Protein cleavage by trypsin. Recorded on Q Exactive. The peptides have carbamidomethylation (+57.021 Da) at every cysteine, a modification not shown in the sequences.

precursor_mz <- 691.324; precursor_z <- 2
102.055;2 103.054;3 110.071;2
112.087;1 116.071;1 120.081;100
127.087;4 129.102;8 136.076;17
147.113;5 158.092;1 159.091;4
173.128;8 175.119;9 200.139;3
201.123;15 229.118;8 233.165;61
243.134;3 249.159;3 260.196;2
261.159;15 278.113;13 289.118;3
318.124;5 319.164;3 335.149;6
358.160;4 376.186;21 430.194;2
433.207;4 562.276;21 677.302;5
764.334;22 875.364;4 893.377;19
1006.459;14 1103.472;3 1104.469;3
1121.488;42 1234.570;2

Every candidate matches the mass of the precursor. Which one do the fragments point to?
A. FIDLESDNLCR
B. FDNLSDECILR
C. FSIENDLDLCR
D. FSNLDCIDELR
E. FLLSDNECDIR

A, FIDLESDNLCR.

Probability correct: 99%
Fragment assignments:
- 175.119: y1
- 335.149: y2
- 562.276: y4
- 677.302: y5
- 764.334: y6
- 893.377: y7
- 1006.459: y8
- 1121.488: y9
- 1234.570: y10
- 261.159: b2
- 376.186: b3
- 158.092: y1-NH3
- 318.124: y2-NH3
- 875.364: y7-H2O
- 1103.472: y9-H2O
- 1104.469: y9-NH3
- 233.165: a2
- 201.123: internal ID-CO
- 229.118: internal ID
- 243.134: internal LE
- 358.160: internal DLE
- 430.194: internal SDNL
- 102.055: immonium E
- 112.087: immonium R-NH3
- 120.081: immonium F